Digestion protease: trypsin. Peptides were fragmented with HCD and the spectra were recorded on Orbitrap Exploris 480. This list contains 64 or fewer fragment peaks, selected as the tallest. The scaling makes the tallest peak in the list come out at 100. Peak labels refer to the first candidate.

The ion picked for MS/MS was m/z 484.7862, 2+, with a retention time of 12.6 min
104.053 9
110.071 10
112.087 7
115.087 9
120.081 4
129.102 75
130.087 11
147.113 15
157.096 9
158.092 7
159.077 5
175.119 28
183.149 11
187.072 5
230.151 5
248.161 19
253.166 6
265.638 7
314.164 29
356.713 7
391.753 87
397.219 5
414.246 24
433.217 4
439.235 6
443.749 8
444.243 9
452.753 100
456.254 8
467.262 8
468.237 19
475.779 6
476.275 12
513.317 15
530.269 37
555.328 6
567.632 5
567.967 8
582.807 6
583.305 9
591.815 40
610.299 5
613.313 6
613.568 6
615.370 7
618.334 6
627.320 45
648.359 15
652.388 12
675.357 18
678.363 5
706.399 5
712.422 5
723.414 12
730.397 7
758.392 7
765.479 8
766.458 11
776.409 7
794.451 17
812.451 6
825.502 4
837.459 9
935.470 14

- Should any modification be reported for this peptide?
  None.

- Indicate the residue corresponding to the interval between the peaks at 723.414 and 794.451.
  Between the peaks lies a gap of 71.037, matching alanine (A), for which the residue mass is 71.037.

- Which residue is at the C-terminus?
  Arginine, i.e. R.

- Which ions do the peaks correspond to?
  immonium R-17 112.087, y1-17 158.092, a2 159.077, y1 175.119, b2 187.072, y7^2+ 391.753, y4-17 397.219, y4 414.246, b4-17 439.235, b4 456.254, parent-18^2+ 475.779, parent-17^2+ 476.275, y5 513.317, b5 555.328, b7 723.414, y7-17 765.479, a8 766.458, b8 794.451

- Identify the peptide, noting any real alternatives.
  GEIRVPAAR
Confidence in the match: 99%
Likely interfering peptide: MKNKIPIPPNGSR, 3+, precursor 484.61. Ions: y4 433.217, y5 530.269, y6 627.320, b6 712.422, b7 825.502, y8 837.459